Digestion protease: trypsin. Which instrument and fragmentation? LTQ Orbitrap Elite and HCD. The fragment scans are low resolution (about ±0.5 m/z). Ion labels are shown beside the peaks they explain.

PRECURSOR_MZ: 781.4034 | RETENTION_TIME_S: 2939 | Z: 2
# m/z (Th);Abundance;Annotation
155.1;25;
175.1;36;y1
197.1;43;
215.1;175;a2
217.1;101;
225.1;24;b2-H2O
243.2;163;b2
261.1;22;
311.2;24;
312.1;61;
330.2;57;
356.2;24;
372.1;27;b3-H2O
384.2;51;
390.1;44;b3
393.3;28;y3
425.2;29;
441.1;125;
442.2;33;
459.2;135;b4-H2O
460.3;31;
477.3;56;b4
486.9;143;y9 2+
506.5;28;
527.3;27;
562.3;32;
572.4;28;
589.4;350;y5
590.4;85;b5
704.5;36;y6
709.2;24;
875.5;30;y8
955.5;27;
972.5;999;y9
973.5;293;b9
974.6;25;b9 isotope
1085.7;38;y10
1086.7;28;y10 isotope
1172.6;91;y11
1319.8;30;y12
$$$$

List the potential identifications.
EIFSLPGNDPVAFR (secure)